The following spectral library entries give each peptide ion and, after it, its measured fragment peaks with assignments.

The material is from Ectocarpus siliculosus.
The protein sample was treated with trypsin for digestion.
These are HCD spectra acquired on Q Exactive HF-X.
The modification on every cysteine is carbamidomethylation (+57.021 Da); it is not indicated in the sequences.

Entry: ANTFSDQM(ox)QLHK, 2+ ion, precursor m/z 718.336
186.087=100 "b_2";
1002.468=94 "y_8";
287.135=81 "b_3";
284.171=61 "y_2";
210.026=59;
269.124=57 "b_3-H2O";
938.468=55 "y_8-CH4SO";
685.821=52;
221.128=46 "int. TF-CO";
215.017=39;
1149.531=37 "y_9";
915.433=35 "y_7";
147.113=34 "y_1";
129.102=33 "y_1-H2O";
120.081=32 "F immonium";
575.269=29 "y_9^2";
625.796=27 "y_10^2";
110.071=26 "H immonium";
169.061=26 "b_2-NH3";
266.160=25 "y_2-H2O";
1085.537=25 "y_9-CH4SO";
131.082=25;
654.325=25;
130.086=22 "y_1-NH3";
175.119=22;
241.129=21;
800.415=21 "y_6";
688.318=19;
178.053=18;
677.828=18;
397.255=17 "y_3";
709.823=17 "prec-NH3^2";
851.430=17 "y_7-CH4SO";
389.183=16 "int. M(ox)QL";
159.077=15;
1250.574=15 "y_10";
616.789=15 "y_10-H2O^2";
249.123=15 "int. TF";
501.737=14 "y_8^2";
672.343=14 "y_5"
Conf.: near certain, 99%